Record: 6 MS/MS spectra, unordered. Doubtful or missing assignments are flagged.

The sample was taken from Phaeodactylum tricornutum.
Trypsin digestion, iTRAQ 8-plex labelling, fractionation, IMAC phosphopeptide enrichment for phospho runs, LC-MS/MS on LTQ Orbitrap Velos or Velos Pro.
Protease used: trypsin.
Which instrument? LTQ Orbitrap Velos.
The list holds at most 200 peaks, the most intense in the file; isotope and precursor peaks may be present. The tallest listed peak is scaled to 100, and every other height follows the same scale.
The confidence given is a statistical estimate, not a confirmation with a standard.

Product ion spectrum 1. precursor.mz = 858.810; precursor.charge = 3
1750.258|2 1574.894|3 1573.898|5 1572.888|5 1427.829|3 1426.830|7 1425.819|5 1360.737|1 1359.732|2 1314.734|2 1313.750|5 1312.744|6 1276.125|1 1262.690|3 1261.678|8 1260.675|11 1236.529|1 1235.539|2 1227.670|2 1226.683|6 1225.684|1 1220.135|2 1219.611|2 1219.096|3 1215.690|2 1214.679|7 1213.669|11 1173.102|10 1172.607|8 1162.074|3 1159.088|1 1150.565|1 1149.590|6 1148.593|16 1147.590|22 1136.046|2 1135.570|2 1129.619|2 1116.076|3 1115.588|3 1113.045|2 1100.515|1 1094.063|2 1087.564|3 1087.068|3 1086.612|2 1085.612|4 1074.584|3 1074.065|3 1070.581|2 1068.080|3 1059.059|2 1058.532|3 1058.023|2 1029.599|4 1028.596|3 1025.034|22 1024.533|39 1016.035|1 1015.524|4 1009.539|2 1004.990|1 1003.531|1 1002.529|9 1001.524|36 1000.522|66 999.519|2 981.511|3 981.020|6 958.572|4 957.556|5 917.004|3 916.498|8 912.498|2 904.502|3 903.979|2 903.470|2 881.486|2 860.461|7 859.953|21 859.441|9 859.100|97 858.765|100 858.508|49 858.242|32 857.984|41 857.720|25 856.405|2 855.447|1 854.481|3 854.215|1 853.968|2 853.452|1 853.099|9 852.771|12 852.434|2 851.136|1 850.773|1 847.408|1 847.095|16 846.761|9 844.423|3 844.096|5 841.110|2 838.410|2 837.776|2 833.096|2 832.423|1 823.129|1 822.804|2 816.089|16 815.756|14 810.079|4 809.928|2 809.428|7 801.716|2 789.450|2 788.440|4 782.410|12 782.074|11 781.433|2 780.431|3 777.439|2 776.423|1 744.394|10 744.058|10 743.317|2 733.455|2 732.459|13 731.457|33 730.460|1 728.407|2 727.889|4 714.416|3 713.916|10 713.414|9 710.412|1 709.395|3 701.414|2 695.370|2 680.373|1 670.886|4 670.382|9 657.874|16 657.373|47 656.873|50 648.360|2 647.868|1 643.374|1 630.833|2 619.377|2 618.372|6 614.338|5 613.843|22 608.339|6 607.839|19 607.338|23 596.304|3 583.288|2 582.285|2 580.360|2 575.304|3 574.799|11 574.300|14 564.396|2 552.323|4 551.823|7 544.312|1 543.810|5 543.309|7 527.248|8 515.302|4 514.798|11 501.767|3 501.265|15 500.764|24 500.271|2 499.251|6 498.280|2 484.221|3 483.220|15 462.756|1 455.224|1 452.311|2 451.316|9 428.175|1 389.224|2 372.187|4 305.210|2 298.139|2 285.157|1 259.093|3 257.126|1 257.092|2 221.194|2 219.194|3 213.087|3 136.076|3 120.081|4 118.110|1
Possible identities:
- [iTRAQ8plex]-EAILPQ[Deamidated]AGQVLFPDSSYK[iTRAQ8plex] with an M+2 precursor (90%)
Modified residues: an iTRAQ 8-plex tag on the N-terminus, deamidation on Q6 and an iTRAQ 8-plex tag on K18
Elemental formula: C104[13C]14H186N26[15N]2O35
Assigned peaks: 451.32: y1 +K[iTRAQ8plex], 701.41: y3 +SY, 788.44: y4 +S, 903.47: y5 +D, 1000.52: y6 +P, 500.76: y6^2, 1147.59: y7 +F, 574.30: y7^2, 1260.68: y8 +L, 1359.73: y9 +V, 680.37: y9^2, 618.37: b3 +[iTRAQ8plex]-EAI, 731.46: b4 +L, 957.56: b6 +PQ[Deamidated], 1028.60: b7 +A, 1085.61: b8 +G, 1213.67: b9 +Q, 1312.74: b10 +V, 1425.82: b11 +L, 1572.89: b12 +F, 257.13: int. AGQ, 285.16: int. GQV, 298.14: int. PQ[Deamidated]A, 483.22: int. PQ[Deamidated]AGQ, 582.29: int. PQ[Deamidated]AGQV, 136.08: Imm-Y, 305.21: intact tag, 118.11: tag reporter, 484.22: int. PQ[Deamidated]AGQ 13C, 501.27: y6^2 13C, 501.77: y6^2 13C2, 574.80: y7^2 13C, 575.30: y7^2 13C2, 583.29: int. PQ[Deamidated]AGQV 13C, 619.38: b3 13C, 732.46: b4 13C, 789.45: y4 13C, 1001.52: y6 13C, 1002.53: y6 13C2, 1003.53: y6 13C3, 1029.60: b7 13C, 1086.61: b8 13C, 1148.59: y7 13C, 1149.59: y7 13C2, 1214.68: b9 13C, 1215.69: b9 13C2, 1261.68: y8 13C, 1262.69: y8 13C2, 1313.75: b10 13C, 1360.74: y9 13C, 1426.83: b11 13C, 1427.83: b11 13C2, 1573.90: b12 13C, 1574.89: b12 13C2

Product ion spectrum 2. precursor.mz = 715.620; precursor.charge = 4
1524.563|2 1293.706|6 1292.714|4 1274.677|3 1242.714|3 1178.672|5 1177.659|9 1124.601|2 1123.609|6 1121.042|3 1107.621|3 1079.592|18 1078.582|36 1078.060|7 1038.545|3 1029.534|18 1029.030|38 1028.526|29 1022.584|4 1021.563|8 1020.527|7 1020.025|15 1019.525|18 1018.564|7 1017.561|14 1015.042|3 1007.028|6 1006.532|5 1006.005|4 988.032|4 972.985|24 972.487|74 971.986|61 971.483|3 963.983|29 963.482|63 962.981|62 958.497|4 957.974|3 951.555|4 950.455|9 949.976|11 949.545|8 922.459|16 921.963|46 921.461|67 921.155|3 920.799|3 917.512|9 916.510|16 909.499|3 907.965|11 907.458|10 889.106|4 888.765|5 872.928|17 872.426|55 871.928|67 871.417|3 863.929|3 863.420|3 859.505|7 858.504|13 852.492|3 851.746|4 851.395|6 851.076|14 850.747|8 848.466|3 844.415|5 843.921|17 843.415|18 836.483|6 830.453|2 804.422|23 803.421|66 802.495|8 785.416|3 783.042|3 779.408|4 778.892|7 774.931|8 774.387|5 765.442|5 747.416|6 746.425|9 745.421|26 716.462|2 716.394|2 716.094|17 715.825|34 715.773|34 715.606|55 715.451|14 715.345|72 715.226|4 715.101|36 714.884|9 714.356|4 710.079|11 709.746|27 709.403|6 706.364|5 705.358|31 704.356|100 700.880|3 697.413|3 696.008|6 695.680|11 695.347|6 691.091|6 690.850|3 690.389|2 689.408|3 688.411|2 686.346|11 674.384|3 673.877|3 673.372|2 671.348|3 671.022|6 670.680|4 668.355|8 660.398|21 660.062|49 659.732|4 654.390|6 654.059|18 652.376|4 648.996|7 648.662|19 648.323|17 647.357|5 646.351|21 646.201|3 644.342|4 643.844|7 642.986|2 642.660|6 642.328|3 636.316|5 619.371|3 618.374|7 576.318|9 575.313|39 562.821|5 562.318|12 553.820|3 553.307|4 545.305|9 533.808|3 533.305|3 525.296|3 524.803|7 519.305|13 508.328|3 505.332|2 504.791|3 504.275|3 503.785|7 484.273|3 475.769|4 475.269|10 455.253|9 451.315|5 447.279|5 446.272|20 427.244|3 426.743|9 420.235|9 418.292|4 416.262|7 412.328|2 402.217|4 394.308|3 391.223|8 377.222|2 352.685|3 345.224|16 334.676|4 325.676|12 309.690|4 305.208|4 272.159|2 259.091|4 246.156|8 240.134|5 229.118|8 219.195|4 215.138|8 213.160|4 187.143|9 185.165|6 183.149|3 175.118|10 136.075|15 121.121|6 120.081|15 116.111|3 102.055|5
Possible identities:
- [iTRAQ8plex]-DVVETFFREEEGVTLVEETVAR with an M+1 precursor (99%)
Modified residues: an iTRAQ 8-plex tag on the N-terminus
Elemental formula: C119[13C]7H200N31[15N]O43
Assigned peaks: 175.12: y1 +R, 246.16: y2 +A, 345.22: y3 +V, 446.27: y4 +T, 575.31: y5 +E, 704.36: y6 +E, 352.69: y6^2, 803.42: y7 +V, 402.22: y7^2, 916.51: y8 +L, 1017.56: y9 +T, 1006.01: y17^2, 1121.04: y19^2 +ET, 420.24: b1 +[iTRAQ8plex]-D, 519.31: b2 +V, 618.37: b3 +V, 747.42: b4 +E, 848.47: b5 +T, 778.89: b10^2, 843.42: b11^2 +E, 871.93: b12^2 +G, 921.46: b13^2 +V, 971.99: b14^2 +T, 1028.53: b15^2 +L, 1078.06: b16^2 +V, 686.35: y6-H2O, 785.42: y7-H2O, 830.45: b5-H2O, 863.42: b12-NH3^2, 962.98: b14-H2O^2, 1019.53: b15-H2O^2, 185.17: int. LV-CO, 187.14: int. TL-CO, 213.16: int. LV, 215.14: int. TL, 229.12: int. VE, 259.09: int. EE, 272.16: int. TVA, 102.06: Imm-E, 116.11: tag reporter, 121.12: tag reporter, 447.28: y4 13C, 576.32: y5 13C, 705.36: y6 13C, 706.36: y6 13C2, 804.42: y7 13C, 843.92: b11^2 13C, 844.42: b11^2 13C2, 863.93: b12-NH3^2 13C, 872.43: b12^2 13C, 872.93: b12^2 13C2, 917.51: y8 13C, 921.96: b13^2 13C, 922.46: b13^2 13C2, 963.48: b14-H2O^2 13C, 963.98: b14-H2O^2 13C2, 972.49: b14^2 13C, 972.99: b14^2 13C2, 1018.56: y9 13C, 1020.03: b15-H2O^2 13C, 1020.53: b15-H2O^2 13C2, 1029.03: b15^2 13C, 1029.53: b15^2 13C2

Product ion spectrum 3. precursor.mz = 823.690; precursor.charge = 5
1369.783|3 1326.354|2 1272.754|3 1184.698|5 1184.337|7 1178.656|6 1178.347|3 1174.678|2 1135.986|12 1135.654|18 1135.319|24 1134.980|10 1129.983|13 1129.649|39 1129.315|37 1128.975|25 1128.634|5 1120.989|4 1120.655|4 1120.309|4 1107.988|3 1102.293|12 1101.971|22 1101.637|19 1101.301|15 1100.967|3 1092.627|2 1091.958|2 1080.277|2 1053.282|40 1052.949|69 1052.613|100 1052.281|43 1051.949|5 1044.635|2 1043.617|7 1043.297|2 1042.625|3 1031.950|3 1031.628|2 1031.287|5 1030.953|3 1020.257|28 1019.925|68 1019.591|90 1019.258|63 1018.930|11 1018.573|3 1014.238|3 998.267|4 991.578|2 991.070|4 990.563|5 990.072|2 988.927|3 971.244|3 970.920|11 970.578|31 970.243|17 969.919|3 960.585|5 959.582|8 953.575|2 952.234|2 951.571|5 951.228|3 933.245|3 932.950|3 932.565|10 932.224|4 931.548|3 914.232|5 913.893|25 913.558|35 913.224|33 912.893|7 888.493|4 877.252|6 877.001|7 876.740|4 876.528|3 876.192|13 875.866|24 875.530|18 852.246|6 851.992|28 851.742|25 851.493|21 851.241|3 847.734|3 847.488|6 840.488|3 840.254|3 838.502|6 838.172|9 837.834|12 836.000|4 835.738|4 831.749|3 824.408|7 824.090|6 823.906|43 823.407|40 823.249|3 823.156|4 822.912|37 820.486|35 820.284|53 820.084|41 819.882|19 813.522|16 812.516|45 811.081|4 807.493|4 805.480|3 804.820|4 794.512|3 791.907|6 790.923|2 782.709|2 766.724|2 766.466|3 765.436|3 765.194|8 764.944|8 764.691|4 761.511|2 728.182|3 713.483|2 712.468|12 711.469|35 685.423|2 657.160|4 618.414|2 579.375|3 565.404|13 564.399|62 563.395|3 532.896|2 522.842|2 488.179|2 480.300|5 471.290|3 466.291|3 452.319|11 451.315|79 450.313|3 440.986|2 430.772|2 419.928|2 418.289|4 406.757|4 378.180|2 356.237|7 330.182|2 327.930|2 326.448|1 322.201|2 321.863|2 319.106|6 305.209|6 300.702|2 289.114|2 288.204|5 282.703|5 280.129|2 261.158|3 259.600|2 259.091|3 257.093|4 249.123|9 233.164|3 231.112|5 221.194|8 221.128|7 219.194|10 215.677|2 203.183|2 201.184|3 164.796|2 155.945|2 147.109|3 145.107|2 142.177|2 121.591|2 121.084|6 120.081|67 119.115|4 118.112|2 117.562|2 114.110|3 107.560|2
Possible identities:
- [iTRAQ8plex]-ITVLEALLDK[iTRAQ8plex]C[Carbamidomethyl]DK[iTRAQ8plex]VIIGGGM[Oxidation]VFTFLK[iTRAQ8plex] with an M+1 precursor (99%)
Modified residues: an iTRAQ 8-plex tag on the N-terminus, an iTRAQ 8-plex tag on K10, carbamidomethylation on C11, an iTRAQ 8-plex tag on K13, oxidation on M20 and an iTRAQ 8-plex tag on K26
Elemental formula: C161[13C]28H318N42[15N]4O49S2
Assigned peaks: 451.32: y1 +K[iTRAQ8plex], 564.40: y2 +L, 282.70: y2^2, 711.47: y3 +F, 356.24: y3^2, 812.52: y4 +T, 406.76: y4^2, 959.58: y5 +F, 480.30: y5^2, 851.49: y13^2, 418.29: b1 +[iTRAQ8plex]-I, 618.41: b3 +TV, 1272.75: b9, 990.56: b12^2 +K[iTRAQ8plex]C[Carbamidomethyl]D, 804.82: b13^3 +K[iTRAQ8plex], 837.83: b14^3 +V, 875.53: b15^3 +I, 913.22: b16^3 +I, 932.22: b17^3 +G, 951.23: b18^3 +G, 970.24: b19^3 +G, 1019.26: b20^3 +M[Oxidation], 1052.28: b21^3 +V, 1101.30: b22^3 +F, 1134.98: b23^3 +T, 794.51: y4-H2O, 471.29: y5-H2O^2, 713.48: b4-H2O, 819.88: precursor-H2O^5, 820.08: precursor-NH3^5, 221.13: int. FT-CO, 231.11: int. FT-H2O, 233.16: int. FL-CO, 249.12: int. FT, 261.16: int. FL, 319.11: int. GGGM[Oxidation], 305.21: intact tag, 114.11: tag reporter, 118.11: tag reporter, 119.12: tag reporter, 452.32: y1 13C, 565.40: y2 13C, 712.47: y3 13C, 813.52: y4 13C, 820.28: precursor-NH3^5 13C, 820.49: precursor-NH3^5 13C2, 838.17: b14^3 13C, 838.50: b14^3 13C2, 851.99: y13^2 13C, 875.87: b15^3 13C, 913.56: b16^3 13C, 913.89: b16^3 13C2, 914.23: b16^3 13C3, 932.57: b17^3 13C, 951.57: b18^3 13C, 960.59: y5 13C, 970.58: b19^3 13C, 970.92: b19^3 13C2, 991.07: b12^2 13C, 991.58: b12^2 13C2, 1019.59: b20^3 13C, 1019.93: b20^3 13C2, 1020.26: b20^3 13C3, 1052.61: b21^3 13C, 1052.95: b21^3 13C2, 1053.28: b21^3 13C3, 1101.64: b22^3 13C, 1101.97: b22^3 13C2, 1135.32: b23^3 13C, 1135.65: b23^3 13C2, 1135.99: b23^3 13C3

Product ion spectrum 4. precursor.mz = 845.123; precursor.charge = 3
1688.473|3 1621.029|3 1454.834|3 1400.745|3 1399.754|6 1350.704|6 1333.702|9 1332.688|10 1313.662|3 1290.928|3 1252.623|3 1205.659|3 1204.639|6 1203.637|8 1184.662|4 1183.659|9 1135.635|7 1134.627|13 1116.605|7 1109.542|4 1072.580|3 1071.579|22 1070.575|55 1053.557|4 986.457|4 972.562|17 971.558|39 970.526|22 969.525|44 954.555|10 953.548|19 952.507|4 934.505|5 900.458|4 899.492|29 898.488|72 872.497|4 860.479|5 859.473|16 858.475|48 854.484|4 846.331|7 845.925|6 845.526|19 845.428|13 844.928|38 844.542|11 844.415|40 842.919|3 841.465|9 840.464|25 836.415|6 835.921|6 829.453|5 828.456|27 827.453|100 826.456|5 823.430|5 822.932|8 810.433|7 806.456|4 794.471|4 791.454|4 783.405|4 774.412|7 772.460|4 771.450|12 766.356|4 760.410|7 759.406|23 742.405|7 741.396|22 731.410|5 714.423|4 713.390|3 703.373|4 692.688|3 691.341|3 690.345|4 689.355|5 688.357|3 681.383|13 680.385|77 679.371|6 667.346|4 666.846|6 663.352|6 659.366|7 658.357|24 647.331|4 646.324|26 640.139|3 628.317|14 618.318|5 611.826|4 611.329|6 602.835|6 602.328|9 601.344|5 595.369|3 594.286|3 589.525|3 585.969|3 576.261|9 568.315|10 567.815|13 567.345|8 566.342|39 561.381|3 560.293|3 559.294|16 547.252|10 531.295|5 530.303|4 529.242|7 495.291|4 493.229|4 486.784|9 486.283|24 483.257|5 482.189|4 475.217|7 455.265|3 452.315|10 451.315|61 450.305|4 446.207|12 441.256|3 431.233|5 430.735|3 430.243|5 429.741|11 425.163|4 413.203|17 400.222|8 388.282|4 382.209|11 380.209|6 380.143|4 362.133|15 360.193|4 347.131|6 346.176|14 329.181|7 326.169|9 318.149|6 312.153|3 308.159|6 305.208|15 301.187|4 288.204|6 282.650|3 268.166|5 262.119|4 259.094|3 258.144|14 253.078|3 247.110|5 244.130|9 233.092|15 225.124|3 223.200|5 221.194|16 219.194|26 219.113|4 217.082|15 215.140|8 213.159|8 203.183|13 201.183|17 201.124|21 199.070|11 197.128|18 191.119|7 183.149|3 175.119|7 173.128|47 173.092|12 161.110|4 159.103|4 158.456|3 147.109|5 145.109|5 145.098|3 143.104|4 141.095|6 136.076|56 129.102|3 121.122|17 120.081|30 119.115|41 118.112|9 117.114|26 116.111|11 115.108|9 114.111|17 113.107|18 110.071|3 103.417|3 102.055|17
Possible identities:
- TVGAAM[Oxidation]VLVLYSEITAAFNDK[iTRAQ8plex] (99%)
Modified residues: oxidation on M6 and an iTRAQ 8-plex tag on K21
Elemental formula: C107[13C]7H185N26[15N]O35S
Assigned peaks: 451.32: y1 +K[iTRAQ8plex], 566.34: y2 +D, 680.39: y3 +N, 827.45: y4 +F, 898.49: y5 +A, 969.53: y6 +A, 1070.58: y7 +T, 1183.66: y8 +I, 1399.75: y10 +SE, 201.12: b2 +TV, 258.14: b3 +G, 329.18: b4 +A, 400.22: b5 +A, 547.25: b6 +M[Oxidation], 646.32: b7 +V, 759.41: b8 +L, 858.48: b9 +V, 971.56: b10 +L, 1134.63: b11 +Y, 1350.70: b13 +SE, 663.35: y3-NH3, 810.43: y4-NH3, 952.51: y6-NH3, 1053.56: y7-NH3, 382.21: b5-H2O, 483.26: b6-CH4SO, 529.24: b6-H2O, 628.32: b7-H2O, 741.40: b8-H2O, 794.47: b9-CH4SO, 840.46: b9-H2O, 953.55: b10-H2O, 1116.61: b11-H2O, 1203.64: b12-H2O, 1332.69: b13-H2O, 173.13: a2, 301.19: a4, 731.41: a8, 145.10: int. TA-CO, 173.09: int. TA, 191.12: int. AF-CO, 197.13: int. IT-H2O, 199.07: int. SE-H2O, 213.16: int. VL, 215.14: int. IT, 217.08: int. SE, 219.11: int. AF, 244.13: int. TAA, 247.11: int. M[Oxidation]V, 262.12: int. FN, 318.15: int. AM[Oxidation]V, 360.19: int. M[Oxidation]VL, 362.13: int. YSE-H2O, 380.14: int. YSE, 431.23: int. AM[Oxidation]VL, 493.23: int. LYSE, 102.06: Imm-E, 136.08: Imm-Y, 113.11: tag reporter, 114.11: tag reporter, 115.11: tag reporter, 116.11: tag reporter, 117.11: tag reporter, 118.11: tag reporter, 119.12: tag reporter, 121.12: tag reporter, 452.32: y1 13C, 567.35: y2 13C, 647.33: b7 13C, 681.38: y3 13C, 742.41: b8-H2O 13C, 760.41: b8 13C, 828.46: y4 13C, 829.45: y4 13C2, 841.47: b9-H2O 13C, 859.47: b9 13C, 860.48: b9 13C2, 899.49: y5 13C, 954.56: b10-H2O 13C, 970.53: y6 13C, 972.56: b10 13C, 1071.58: y7 13C, 1072.58: y7 13C2, 1135.64: b11 13C, 1184.66: y8 13C, 1204.64: b12-H2O 13C, 1333.70: b13-H2O 13C

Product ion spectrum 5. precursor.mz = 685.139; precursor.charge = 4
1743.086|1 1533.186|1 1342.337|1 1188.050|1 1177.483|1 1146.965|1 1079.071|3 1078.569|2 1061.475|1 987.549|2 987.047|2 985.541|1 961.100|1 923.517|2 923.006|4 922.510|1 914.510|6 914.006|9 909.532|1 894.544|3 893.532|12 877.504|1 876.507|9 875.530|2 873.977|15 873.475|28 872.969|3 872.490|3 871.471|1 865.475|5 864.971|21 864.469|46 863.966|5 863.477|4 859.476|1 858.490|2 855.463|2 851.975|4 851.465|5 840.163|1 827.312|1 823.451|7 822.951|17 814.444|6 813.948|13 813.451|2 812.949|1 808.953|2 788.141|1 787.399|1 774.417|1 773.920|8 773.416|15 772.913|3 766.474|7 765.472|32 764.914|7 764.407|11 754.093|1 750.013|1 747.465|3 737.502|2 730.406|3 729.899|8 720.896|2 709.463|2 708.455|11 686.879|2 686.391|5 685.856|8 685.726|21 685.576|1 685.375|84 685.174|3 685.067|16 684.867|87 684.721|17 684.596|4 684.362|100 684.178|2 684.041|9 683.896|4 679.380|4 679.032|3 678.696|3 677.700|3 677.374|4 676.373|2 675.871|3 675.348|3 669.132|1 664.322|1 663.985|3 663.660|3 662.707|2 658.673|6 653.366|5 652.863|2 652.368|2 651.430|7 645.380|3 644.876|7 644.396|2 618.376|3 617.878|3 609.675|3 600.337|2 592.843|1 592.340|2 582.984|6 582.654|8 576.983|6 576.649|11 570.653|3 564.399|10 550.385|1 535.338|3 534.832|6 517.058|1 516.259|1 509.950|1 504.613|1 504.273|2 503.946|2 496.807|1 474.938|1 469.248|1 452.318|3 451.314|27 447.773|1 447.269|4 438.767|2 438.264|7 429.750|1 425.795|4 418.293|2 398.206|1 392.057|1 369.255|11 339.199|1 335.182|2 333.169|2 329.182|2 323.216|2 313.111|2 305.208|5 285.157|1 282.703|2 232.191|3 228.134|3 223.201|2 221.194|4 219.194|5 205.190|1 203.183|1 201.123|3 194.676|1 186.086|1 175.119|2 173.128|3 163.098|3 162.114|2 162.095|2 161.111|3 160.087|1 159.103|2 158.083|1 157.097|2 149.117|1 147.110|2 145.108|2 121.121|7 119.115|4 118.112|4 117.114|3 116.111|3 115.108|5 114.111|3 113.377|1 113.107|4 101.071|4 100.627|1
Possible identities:
- [iTRAQ8plex]-K[iTRAQ8plex]IW[Dioxidation]DSTSSVTVQGGSLK[iTRAQ8plex] (90%)
Modified residues: an iTRAQ 8-plex tag on the N-terminus, an iTRAQ 8-plex tag on K1, dioxidation on W3 and an iTRAQ 8-plex tag on K17
Elemental formula: C99[13C]21H201N30[15N]3O38
Assigned peaks: 451.31: y1 +K[iTRAQ8plex], 564.40: y2 +L, 282.70: y2^2, 651.43: y3 +S, 708.46: y4 +G, 765.47: y5 +G, 893.53: y6 +Q, 447.27: y6^2, 496.81: y7^2 +V, 737.50: b1 +[iTRAQ8plex]-K[iTRAQ8plex], 369.26: b1^2, 425.80: b2^2 +I, 534.83: b3^2 +W[Dioxidation], 592.34: b4^2 +D, 729.90: b7^2 +STS, 773.42: b8^2 +S, 822.95: b9^2 +V, 873.48: b10^2 +T, 923.01: b11^2 +V, 987.05: b12^2 +Q, 747.47: y5-H2O, 875.53: y6-H2O, 876.51: y6-NH3, 438.26: y6-H2O^2, 677.37: b6-H2O^2, 720.90: b7-H2O^2, 764.41: b8-H2O^2, 813.95: b9-H2O^2, 864.47: b10-H2O^2, 914.01: b11-H2O^2, 1078.57: b15-H2O^2, 1079.07: b15-NH3^2, 173.13: int. VT-CO, 186.09: int. QG, 201.12: int. VT, 228.13: int. VQ, 329.18: int. TVQ, 101.07: Imm-Q, 305.21: intact tag, 113.11: tag reporter, 114.11: tag reporter, 115.11: tag reporter, 116.11: tag reporter, 117.11: tag reporter, 118.11: tag reporter, 119.12: tag reporter, 121.12: tag reporter, 438.77: y6-H2O^2 13C, 447.77: y6^2 13C, 452.32: y1 13C, 535.34: b3^2 13C, 592.84: b4^2 13C, 709.46: y4 13C, 730.41: b7^2 13C, 764.91: b8-H2O^2 13C, 766.47: y5 13C, 773.92: b8^2 13C, 774.42: b8^2 13C2, 814.44: b9-H2O^2 13C, 823.45: b9^2 13C, 864.97: b10-H2O^2 13C, 865.48: b10-H2O^2 13C2, 873.98: b10^2 13C, 877.50: y6-NH3 13C, 914.51: b11-H2O^2 13C, 987.55: b12^2 13C

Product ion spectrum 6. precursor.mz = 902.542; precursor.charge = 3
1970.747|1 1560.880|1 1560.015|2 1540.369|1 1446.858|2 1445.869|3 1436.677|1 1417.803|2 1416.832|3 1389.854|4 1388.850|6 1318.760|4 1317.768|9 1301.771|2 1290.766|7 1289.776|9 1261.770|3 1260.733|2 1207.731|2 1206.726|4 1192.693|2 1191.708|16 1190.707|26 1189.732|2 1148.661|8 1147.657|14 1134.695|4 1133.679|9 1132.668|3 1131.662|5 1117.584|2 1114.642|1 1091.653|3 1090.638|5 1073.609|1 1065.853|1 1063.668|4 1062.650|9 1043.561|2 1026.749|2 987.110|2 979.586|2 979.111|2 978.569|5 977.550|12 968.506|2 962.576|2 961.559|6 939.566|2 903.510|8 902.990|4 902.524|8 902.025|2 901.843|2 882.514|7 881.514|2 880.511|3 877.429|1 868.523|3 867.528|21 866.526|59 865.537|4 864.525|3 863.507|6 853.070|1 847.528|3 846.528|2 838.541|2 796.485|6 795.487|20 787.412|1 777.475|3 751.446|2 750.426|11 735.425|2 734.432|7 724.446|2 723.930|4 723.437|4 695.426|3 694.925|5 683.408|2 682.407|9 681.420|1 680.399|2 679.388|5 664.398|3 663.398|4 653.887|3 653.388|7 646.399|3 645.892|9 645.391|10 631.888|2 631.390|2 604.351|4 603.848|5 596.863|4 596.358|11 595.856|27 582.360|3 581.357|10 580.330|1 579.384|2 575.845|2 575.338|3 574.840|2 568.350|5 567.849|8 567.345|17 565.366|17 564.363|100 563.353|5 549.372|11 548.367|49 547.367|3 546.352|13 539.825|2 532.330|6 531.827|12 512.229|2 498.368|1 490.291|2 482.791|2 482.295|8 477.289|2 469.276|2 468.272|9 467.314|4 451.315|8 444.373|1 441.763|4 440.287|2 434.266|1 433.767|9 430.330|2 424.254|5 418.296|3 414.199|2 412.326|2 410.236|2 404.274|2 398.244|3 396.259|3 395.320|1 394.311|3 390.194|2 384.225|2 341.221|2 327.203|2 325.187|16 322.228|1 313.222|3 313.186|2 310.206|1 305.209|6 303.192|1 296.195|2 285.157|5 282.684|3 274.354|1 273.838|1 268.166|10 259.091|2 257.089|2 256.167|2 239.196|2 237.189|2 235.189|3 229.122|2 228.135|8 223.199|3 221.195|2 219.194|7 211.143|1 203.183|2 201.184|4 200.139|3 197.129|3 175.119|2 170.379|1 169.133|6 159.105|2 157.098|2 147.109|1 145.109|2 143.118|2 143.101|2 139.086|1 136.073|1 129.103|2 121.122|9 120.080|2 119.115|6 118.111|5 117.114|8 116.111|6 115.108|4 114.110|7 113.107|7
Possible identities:
- [iTRAQ8plex]-YITLAPVAGVVGLGLNLADP[Oxidation]K[iTRAQ8plex] (75%)
- anything else (25%)
Assigned peaks: 451.32: y1 +K[iTRAQ8plex], 564.36: y2 +P[Oxidation], 282.68: y2^2, 679.39: y3 +D, 750.43: y4 +A, 863.51: y5 +L, 977.55: y6 +N, 1090.64: y7 +L, 1147.66: y8 +G, 1260.73: y9 +L, 1317.77: y10 +G, 1416.83: y11 +V, 468.27: b1 +[iTRAQ8plex]-Y, 581.36: b2 +I, 682.41: b3 +T, 795.49: b4 +L, 866.53: b5 +A, 1062.65: b7 +PV, 1133.68: b8 +A, 1190.71: b9 +G, 1289.78: b10 +V, 1388.85: b11 +V, 1445.87: b12 +G, 546.35: y2-H2O, 1073.61: y7-NH3, 563.35: b2-H2O, 777.48: b4-H2O, 1261.77: a10, 129.10: int. GV-CO, 157.10: int. GV, 169.13: int. PV-CO, 197.13: int. PV, 200.14: int. LN-CO, 228.14: int. LN, 268.17: int. APV, 313.19: int. GVVG, 325.19: int. PVAG, 327.20: int. VAGV, 414.20: int. NLAD, 424.25: int. PVAGV, 136.07: Imm-Y, 305.21: intact tag, 113.11: tag reporter, 114.11: tag reporter, 115.11: tag reporter, 116.11: tag reporter, 117.11: tag reporter, 118.11: tag reporter, 119.12: tag reporter, 121.12: tag reporter, 469.28: b1 13C, 565.37: y2 13C, 582.36: b2 13C, 683.41: b3 13C, 796.49: b4 13C, 867.53: b5 13C, 1148.66: y8 13C, 1191.71: b9 13C, 1318.76: y10 13C, 1389.85: b11 13C